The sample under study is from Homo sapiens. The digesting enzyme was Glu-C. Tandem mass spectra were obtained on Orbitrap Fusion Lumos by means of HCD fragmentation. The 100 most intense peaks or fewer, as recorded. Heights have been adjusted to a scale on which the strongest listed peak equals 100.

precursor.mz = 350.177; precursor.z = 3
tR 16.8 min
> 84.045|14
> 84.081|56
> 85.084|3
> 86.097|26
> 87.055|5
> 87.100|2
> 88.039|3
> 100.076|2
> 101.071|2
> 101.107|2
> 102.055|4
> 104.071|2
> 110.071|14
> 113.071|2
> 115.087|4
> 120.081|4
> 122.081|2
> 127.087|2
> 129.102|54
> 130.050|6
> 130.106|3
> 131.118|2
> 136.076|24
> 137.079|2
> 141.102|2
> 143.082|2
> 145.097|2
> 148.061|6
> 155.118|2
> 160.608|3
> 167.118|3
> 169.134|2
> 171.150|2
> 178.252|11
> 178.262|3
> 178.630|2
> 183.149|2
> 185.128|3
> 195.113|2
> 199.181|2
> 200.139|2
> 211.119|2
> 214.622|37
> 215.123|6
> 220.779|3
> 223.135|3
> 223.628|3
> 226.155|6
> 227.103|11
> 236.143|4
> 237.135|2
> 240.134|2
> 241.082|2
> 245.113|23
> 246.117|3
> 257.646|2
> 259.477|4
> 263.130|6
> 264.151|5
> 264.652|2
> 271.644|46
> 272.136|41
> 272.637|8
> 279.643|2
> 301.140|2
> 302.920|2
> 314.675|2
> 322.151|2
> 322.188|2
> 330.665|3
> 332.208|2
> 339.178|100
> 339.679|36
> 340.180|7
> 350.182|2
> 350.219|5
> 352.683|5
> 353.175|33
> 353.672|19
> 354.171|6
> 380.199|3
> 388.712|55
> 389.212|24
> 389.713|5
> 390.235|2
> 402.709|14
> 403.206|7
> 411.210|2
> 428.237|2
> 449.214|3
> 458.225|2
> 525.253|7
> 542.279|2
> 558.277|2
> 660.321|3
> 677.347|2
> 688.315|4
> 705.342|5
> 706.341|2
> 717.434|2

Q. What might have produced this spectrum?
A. RRDNYVPE (confidence 0.99)

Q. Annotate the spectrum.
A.
  271.64 b4++
  214.62 b3++
  353.18 b5++
  136.08 Imm-Y
  245.11 y2
  84.05 Imm-E-H2O
  402.71 b6++
  227.10 y2-H2O
  525.25 b4-NH3
  263.13 b4-NH3++
  148.06 y1
  130.05 y1-H2O
  215.12 b3++ isotope
  705.34 b5
  87.06 Imm-N
  102.06 Imm-E
  688.32 b5-NH3
  88.04 Imm-D
  246.12 y2 isotope
  411.21 b3-NH3
  428.24 b3
  542.28 b4
  706.34 b5 isotope
  677.35 a5
  137.08 Imm-Y isotope

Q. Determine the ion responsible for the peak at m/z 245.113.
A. m/z 245.113: y2, the last 2 residues (PE), charge 1+.

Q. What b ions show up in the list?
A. b3, b4, b5 and b6.

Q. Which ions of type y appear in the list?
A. y1 and y2.